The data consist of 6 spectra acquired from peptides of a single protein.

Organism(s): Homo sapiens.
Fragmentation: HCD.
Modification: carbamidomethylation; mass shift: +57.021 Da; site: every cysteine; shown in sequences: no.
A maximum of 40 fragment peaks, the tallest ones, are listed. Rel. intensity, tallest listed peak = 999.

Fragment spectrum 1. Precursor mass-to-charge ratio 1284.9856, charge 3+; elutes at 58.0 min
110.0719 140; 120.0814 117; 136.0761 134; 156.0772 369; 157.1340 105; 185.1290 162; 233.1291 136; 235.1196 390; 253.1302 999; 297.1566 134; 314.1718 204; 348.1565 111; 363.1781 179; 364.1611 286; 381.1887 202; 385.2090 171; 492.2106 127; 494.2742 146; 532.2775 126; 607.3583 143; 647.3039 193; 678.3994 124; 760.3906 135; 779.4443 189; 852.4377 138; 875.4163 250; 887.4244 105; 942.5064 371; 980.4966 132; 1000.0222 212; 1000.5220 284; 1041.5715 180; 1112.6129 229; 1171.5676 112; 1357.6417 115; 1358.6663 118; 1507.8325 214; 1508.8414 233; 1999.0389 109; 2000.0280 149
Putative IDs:
#1 ALEAFDLDPAQWGVNVQPYSGSPANLAVYTALLQPH (99%)
Assignments:
110.0719 → immonium H
120.0814 → immonium F
136.0761 → immonium Y
156.0772 → y1
157.1340 → a2
185.1290 → b2
235.1196 → y2-H2O
253.1302 → y2
297.1566 → PAQ internal
314.1718 → b3
348.1565 → EAF internal
363.1781 → y3-H2O
364.1611 → y3-NH3
381.1887 → y3
385.2090 → b4
492.2106 → PYSGS internal
494.2742 → y4
532.2775 → b5
607.3583 → y5
647.3039 → b6
678.3994 → y6
760.3906 → b7
779.4443 → y7
875.4163 → b8
942.5064 → y8
1000.0222 → y19++
1000.5220 → y19++ isotope
1041.5715 → y9
1112.6129 → y10
1171.5676 → b11
1357.6417 → b12
1507.8325 → y14
1508.8414 → y14 isotope
1999.0389 → y19
2000.0280 → y19 isotope

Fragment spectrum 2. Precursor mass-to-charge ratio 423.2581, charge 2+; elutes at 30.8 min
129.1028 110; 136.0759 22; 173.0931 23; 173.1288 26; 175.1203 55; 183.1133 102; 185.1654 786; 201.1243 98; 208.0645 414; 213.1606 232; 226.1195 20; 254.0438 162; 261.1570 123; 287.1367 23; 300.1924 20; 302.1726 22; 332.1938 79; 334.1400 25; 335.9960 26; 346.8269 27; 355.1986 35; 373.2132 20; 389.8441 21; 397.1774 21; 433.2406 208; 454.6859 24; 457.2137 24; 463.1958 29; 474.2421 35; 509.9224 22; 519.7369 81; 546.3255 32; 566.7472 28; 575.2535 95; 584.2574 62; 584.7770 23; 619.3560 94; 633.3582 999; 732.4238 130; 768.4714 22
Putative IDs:
#1 LVSITANK (99%)
Assignments:
129.1028 → y1-H2O
173.0931 → TA internal
173.1288 → SI-CO internal
183.1133 → SI-H2O internal
185.1654 → a2
201.1243 → SI internal
213.1606 → b2
261.1570 → y2
287.1367 → TAN internal
300.1924 → b3
302.1726 → SIT internal
332.1938 → y3
433.2406 → y4
546.3255 → y5
633.3582 → y6
732.4238 → y7

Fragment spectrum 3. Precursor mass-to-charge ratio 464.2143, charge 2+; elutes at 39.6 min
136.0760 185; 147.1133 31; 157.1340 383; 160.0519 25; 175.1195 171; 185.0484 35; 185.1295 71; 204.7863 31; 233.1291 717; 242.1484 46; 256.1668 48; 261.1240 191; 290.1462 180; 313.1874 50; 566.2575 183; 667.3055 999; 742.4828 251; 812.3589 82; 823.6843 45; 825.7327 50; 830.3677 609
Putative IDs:
#1 PYTFEDR (99%)
Assignments:
136.0760 → immonium Y
175.1195 → y1
233.1291 → a2
261.1240 → b2
290.1462 → y2
566.2575 → y4
667.3055 → y5
812.3589 → y6-H2O
830.3677 → y6

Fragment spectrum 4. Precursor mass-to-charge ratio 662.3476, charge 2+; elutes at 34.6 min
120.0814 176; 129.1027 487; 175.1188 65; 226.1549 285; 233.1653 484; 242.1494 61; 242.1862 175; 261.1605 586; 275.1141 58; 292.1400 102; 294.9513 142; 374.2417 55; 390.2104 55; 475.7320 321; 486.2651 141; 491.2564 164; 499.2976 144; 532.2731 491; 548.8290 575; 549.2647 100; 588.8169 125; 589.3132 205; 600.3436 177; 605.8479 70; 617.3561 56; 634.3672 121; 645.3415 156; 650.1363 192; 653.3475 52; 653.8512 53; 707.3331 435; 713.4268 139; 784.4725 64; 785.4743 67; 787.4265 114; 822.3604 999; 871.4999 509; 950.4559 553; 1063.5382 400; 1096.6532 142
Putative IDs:
#1 FLLKDSETSQR (99%)
Assignments:
120.0814 → immonium F
175.1188 → y1
233.1653 → a2
242.1862 → LK internal
261.1605 → b2
374.2417 → b3
390.2104 → y3
475.7320 → y8++
491.2564 → y4
532.2731 → y9++
588.8169 → y10++
600.3436 → b5-NH3
653.3475 → p-H2O++
653.8512 → p-H2O++ isotope
707.3331 → y6
822.3604 → y7
950.4559 → y8
1063.5382 → y9

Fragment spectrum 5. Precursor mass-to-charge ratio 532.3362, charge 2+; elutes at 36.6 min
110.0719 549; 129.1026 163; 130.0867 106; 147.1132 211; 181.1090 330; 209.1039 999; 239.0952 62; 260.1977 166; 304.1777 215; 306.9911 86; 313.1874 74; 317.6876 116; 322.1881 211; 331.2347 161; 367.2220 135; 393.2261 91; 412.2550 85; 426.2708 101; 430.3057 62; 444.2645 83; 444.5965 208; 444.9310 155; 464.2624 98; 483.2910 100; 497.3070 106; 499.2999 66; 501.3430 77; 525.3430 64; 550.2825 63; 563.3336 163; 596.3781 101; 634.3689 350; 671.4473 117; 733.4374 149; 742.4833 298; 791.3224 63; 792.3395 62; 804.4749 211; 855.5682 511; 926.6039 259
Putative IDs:
#1 HAIAAVAVALK (99%)
Assignments:
110.0719 → immonium H
129.1026 → y1-H2O
130.0867 → y1-NH3
147.1132 → y1
181.1090 → a2
209.1039 → b2
260.1977 → y2
304.1777 → b3-H2O
313.1874 → AAVA internal
317.6876 → b7++
322.1881 → b3
331.2347 → y3
367.2220 → b8++
393.2261 → b4
430.3057 → y4
464.2624 → b5
501.3430 → y5
563.3336 → b6
634.3689 → b7
671.4473 → y7
733.4374 → b8
742.4833 → y8
804.4749 → b9
855.5682 → y9
926.6039 → y10

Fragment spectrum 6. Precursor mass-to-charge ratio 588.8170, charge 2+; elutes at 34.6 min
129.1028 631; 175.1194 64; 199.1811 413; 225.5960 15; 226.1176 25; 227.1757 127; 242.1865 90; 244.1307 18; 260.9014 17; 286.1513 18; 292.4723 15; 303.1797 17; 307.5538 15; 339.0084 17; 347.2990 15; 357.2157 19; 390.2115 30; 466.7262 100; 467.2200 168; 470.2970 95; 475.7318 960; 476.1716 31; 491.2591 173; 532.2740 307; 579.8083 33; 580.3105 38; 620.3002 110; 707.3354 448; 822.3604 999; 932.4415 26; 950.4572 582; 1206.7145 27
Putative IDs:
#1 LLKDSETSQR (99%)
Assignments:
175.1194 → y1
199.1811 → a2
227.1757 → b2
242.1865 → LK internal
244.1307 → KD internal
286.1513 → y2-NH3
303.1797 → y2
357.2157 → LKD internal
390.2115 → y3
466.7262 → y8-H2O++
467.2200 → y8-NH3++
470.2970 → b4
475.7318 → y8++
491.2591 → y4
532.2740 → y9++
579.8083 → p-H2O++
580.3105 → p-H2O++ isotope
620.3002 → y5
707.3354 → y6
822.3604 → y7
932.4415 → y8-H2O
950.4572 → y8

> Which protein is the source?
Serine hydroxymethyltransferase, mitochondrial (SHMT2, P34897).

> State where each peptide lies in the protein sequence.
ALEAFDLDPAQWGVNVQPYSGSPANLAVYTALLQPH (123-158), PYTFEDR (308-314), HAIAAVAVALK (330-340), LVSITANK (402-409), FLLKDSETSQR (471-481), LLKDSETSQR (472-481).

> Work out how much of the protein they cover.
14%, that is 73 of 504 residues.